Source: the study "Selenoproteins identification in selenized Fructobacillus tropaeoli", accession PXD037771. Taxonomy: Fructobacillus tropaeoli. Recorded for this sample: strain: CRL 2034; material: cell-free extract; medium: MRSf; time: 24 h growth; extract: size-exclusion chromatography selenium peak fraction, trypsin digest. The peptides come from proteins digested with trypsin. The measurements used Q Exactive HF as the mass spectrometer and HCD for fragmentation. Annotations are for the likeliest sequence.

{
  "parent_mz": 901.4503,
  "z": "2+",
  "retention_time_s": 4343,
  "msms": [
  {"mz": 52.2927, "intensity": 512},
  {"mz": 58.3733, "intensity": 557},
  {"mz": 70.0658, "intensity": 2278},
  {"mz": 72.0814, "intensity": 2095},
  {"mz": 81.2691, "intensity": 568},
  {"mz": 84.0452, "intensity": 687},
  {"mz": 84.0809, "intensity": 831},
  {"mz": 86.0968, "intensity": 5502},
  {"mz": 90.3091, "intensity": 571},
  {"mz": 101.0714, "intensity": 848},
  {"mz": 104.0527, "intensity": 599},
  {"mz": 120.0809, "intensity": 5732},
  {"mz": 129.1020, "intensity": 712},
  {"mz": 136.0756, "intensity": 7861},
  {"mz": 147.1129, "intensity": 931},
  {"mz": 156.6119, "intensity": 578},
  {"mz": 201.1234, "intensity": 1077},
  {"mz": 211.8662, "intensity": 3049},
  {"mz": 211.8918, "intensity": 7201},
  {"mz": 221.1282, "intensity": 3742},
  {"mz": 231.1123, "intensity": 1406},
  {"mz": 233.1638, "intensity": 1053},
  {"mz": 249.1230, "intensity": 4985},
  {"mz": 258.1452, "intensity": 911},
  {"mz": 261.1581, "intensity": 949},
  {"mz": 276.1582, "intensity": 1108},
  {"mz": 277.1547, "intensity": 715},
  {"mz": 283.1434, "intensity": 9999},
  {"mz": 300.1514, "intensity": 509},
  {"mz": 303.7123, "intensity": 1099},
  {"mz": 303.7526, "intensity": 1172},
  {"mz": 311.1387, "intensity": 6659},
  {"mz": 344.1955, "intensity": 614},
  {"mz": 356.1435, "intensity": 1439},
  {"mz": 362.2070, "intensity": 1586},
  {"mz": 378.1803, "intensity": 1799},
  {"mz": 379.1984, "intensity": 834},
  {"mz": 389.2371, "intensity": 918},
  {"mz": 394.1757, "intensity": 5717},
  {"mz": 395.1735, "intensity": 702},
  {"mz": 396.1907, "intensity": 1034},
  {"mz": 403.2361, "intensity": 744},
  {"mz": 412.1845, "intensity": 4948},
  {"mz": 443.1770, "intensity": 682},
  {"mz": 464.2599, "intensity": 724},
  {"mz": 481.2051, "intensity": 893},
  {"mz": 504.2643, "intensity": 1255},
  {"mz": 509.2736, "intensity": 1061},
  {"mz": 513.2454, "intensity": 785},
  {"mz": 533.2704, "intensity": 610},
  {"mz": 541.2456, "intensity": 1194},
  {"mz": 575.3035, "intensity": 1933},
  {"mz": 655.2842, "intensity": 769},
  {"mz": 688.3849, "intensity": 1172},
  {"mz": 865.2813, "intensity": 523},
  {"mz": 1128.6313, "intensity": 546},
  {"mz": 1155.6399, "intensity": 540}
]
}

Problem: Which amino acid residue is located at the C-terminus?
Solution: Lysine, symbol K.

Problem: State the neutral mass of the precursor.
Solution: Computed: 1800.886 Da. Method: (m/z − 1.00728) × 2.

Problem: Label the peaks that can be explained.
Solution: y1 +K (147.1129); y2 +E (276.1582); y3 +L (389.2371); y4 +D (504.2643); y5 +A (575.3035); y6 +I (688.3849); b2 +YF (311.1387); b3 +T (412.1845); y1-H2O (129.1020); y2-H2O (258.1452); b3-H2O (394.1757); b4-H2O (541.2456); a2 (283.1434); internal LS (201.1234); internal FT-CO (221.1282); internal FT-H2O (231.1123); internal FL-CO (233.1638); internal FT (249.1230); internal FL (261.1581); internal TFL-H2O (344.1955); internal PEE (356.1435); internal TFL (362.2070); internal FTF-H2O (378.1803); internal FTF (396.1907); internal SPEE (443.1770); internal FTFL (509.2736); imm(P) (70.0658); imm(E-H2O) (84.0452); imm(K-NH3) (84.0809); imm(L/I) (86.0968); imm(F) (120.0809); imm(Y) (136.0756)

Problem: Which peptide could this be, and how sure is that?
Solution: YFTFLSPEEIADLEK [very high, 99%]

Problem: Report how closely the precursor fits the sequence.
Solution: By calculation the m/z is 901.4484, which means an error of +2.1 ppm.

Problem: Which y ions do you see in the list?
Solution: y1, y2, y3, y4, y5 and y6.

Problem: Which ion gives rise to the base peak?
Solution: The ion a2 accounts for m/z 283.1434: the first 2 residues (YF), charge 1+, minus CO.